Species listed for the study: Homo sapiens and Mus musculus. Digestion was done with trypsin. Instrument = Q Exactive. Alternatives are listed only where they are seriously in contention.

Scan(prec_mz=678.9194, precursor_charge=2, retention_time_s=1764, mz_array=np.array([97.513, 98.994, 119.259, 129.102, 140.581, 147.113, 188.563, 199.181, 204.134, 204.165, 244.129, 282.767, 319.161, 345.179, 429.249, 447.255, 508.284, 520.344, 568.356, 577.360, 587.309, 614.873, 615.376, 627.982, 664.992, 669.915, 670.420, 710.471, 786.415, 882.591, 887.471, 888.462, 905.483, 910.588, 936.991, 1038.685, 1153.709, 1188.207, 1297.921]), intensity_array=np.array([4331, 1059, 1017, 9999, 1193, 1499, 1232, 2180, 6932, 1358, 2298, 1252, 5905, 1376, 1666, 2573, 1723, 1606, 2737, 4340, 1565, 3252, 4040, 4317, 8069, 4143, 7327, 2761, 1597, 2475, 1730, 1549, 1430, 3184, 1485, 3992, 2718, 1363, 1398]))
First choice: VGRKGVITVKDGK (confidence 90%)
Modified residues: none; Precursor error: -0.5 ppm; Bonds covered: 5 of 12; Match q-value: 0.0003; Neutral mass: 1355.824 Da; Order not fixed by the main ion series: V1-I7, T8-V9
Assigned peaks: 129.10 -> a2, 147.11 -> y1, 204.13 -> y2, 244.13 -> internal-KD, 319.16 -> y3, 429.25 -> y4-H2O, 447.26 -> y4, 568.36 -> b11-H2O 2+, 577.36 -> b11 2+, 669.92 -> parent-H2O 2+, 710.47 -> b7, 882.59 -> a9, 910.59 -> b9, 1038.69 -> b10, 1153.71 -> b11